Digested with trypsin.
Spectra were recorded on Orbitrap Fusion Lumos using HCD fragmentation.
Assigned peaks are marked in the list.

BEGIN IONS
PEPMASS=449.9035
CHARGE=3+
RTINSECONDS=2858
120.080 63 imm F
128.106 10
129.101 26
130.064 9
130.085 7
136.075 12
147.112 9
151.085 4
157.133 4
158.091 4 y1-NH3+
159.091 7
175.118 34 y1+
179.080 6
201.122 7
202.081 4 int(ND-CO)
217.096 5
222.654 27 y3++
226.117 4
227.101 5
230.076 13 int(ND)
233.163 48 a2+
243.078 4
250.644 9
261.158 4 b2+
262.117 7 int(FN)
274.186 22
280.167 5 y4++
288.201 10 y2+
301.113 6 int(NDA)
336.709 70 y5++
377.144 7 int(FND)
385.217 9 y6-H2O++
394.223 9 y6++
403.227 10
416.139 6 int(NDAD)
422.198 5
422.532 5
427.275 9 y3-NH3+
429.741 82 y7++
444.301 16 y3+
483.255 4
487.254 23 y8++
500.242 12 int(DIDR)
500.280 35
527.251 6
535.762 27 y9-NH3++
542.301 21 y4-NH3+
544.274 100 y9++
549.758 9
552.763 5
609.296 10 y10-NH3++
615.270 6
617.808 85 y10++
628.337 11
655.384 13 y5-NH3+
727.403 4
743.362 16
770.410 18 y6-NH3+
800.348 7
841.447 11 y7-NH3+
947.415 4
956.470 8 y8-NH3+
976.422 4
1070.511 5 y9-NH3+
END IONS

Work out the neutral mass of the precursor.
The expression (m/z − 1.00728) × 3 evaluates to 1346.689 Da.

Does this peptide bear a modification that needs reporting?
No modifications to list.

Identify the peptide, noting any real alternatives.
LFNDADIDRIR
Estimated confidence: 99%
Also possible: nothing close

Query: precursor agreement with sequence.
The calculated value is m/z 449.9054, and the resulting error is -4.1 ppm.

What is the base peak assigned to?
At m/z 544.274: y9++, corresponding to the last 9 residues (NDADIDRIR), charge 2+.

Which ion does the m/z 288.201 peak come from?
The peak at m/z 288.201 is assigned to y2+, which represents the last 2 residues (IR), charge 1+.